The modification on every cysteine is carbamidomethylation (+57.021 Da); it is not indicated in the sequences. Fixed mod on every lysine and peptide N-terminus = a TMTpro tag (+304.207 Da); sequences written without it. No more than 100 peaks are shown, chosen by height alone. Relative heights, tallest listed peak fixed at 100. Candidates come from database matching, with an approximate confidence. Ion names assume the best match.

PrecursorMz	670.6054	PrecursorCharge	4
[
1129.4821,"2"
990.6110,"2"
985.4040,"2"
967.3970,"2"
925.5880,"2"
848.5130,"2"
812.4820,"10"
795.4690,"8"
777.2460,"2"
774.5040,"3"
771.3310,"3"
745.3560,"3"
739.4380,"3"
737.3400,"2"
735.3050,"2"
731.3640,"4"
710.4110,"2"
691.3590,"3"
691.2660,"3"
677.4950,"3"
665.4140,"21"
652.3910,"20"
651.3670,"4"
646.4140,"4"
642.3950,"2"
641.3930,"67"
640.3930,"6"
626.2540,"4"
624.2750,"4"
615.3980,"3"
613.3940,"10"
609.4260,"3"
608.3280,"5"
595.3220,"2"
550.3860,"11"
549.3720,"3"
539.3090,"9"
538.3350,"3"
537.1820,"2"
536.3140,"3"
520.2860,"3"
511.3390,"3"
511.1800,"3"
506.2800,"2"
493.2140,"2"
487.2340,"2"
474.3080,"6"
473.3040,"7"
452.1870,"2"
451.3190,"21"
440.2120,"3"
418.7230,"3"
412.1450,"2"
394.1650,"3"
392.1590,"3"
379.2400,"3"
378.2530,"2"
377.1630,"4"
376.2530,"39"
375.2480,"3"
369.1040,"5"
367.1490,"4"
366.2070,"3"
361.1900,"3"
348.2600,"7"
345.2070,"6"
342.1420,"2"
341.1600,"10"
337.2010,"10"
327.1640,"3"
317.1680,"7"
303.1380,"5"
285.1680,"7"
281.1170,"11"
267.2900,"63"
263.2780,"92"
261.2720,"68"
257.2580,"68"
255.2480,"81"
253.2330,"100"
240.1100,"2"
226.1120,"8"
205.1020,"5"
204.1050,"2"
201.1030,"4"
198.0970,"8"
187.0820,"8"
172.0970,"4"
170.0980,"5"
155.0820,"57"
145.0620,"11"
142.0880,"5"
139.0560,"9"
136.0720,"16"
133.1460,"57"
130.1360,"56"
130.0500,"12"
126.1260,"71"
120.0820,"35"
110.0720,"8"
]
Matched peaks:
m/z 120.0820: imm(F)
m/z 126.1260: reporter ion
m/z 130.1360: reporter ion
m/z 133.1460: reporter ion
m/z 348.2600: a1
m/z 376.2530: b1
m/z 451.3190: y1
m/z 473.3040: b2
m/z 550.3860: y2
m/z 613.3940: a4
m/z 641.3930: b4
m/z 642.3950: b4 isotope
m/z 665.4140: y3
m/z 795.4690: b6
m/z 812.4820: y4
Best hit: APPAPGAASGGSGEVDELFDVK - 90%
Mods: only the fixed ones; Elemental formula: C106[13C]14H189N25[15N]4O39; Calculated monoisotopic mass: 2678.4049 Da; Intensity explained: 32%; Bonds covered: 8 of 21; Source protein: Coatomer subunit epsilon (COPE, Q60445); Location: 2-23; Residues the ladder does not order: P3-A4, P5-G6, A7-L18

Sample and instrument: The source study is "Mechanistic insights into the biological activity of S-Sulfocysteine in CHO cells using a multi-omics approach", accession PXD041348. Species sampled: Cricetulus griseus. Experimental condition: run type: fraction series; strain: CHO-K1 GS; material: cells; extract: tryptic peptides, high pH reversed-phase fraction; fraction: fraction 2. Peptides were produced with trypsin as the protease. The peptides were measured on timsTOF Pro.